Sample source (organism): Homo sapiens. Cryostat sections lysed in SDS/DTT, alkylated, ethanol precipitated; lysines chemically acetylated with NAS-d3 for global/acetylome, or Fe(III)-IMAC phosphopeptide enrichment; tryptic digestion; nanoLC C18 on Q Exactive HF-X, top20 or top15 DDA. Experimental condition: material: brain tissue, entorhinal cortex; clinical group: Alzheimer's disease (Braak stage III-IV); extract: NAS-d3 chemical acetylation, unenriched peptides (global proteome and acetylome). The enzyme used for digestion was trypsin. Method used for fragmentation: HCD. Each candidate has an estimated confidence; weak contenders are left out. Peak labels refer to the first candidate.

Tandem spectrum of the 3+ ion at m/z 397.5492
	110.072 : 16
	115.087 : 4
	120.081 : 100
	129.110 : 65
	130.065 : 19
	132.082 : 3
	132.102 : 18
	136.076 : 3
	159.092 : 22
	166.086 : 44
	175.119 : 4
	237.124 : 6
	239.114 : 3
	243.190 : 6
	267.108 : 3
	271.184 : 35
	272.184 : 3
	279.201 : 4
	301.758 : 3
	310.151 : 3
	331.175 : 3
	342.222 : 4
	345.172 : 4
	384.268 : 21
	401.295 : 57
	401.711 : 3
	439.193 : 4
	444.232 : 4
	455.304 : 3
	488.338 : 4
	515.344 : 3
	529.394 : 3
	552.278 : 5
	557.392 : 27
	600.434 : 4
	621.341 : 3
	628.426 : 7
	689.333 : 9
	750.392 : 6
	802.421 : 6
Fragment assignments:
ion	m/z
y1+ +L	132.102
b3+ +ATH	310.151
b4+ +E	439.193
b5+ +L	552.278
b6+ +H	689.333
b6++	345.172
b7+ +L	802.421
b7++	401.711
H immonium	110.072
W immonium	159.092
Best candidate: ATHELHLWAL
Confidence in the match: 0.90
Chemical formula: C56H83N15O14
Theoretical neutral mass: 1189.6244 Da
Share of listed intensity explained: 17%
Backbone bonds with an ion: 6 of 9
Protein: Probable proton-coupled zinc antiporter SLC30A3 (SLC30A3, Q99726)
Taxon: Homo sapiens
Specificity: one end was not made by the enzyme
Order not fixed by the main ion series: A1-H3, W8-A9